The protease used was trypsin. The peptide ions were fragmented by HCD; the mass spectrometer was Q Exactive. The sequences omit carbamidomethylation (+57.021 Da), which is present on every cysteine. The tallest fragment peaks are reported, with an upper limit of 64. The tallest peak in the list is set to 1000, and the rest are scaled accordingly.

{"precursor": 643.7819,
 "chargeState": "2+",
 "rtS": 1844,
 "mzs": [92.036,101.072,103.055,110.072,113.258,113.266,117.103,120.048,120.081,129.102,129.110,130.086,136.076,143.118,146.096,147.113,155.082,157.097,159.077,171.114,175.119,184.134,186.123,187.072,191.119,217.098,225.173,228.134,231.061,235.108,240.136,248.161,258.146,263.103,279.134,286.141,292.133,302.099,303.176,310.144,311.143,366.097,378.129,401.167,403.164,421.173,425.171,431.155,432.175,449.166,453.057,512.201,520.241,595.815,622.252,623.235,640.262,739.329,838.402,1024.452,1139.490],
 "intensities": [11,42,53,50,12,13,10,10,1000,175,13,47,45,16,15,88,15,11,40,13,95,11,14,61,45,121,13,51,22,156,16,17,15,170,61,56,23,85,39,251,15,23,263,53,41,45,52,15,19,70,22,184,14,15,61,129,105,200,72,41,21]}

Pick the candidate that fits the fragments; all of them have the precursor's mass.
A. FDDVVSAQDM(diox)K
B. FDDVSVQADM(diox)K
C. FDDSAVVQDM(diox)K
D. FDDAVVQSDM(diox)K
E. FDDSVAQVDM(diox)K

It is D, FDDAVVQSDM(diox)K. A count of matched b and y ions gives 7 for A, 7 for B, 7 for C, 12 for D and 7 for E.

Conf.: 0.90
Fragment ions:
y1+: 147.113
y2+: 310.144
y3+: 425.171
y4+: 512.201
y5+: 640.262
y6+: 739.329
y7+: 838.402
y9+: 1024.452
y10+: 1139.490
b2+: 263.103
b3+: 378.129
b4+: 449.166
y1-H2O+: 129.102
y1-NH3+: 130.086
y2-H2O+: 292.133
y5-H2O+: 622.252
y5-NH3+: 623.235
b4-H2O+: 431.155
a2+: 235.108
a4+: 421.173
AV-CO internal: 143.118
DA-CO internal: 159.077
AV internal: 171.114
DA internal: 187.072
VQ internal: 228.134
DD internal: 231.061
DAV internal: 286.141
DDA internal: 302.099
SDM(diox) internal: 366.097
DDAV internal: 401.167
imm. Q: 101.072
imm. F: 120.081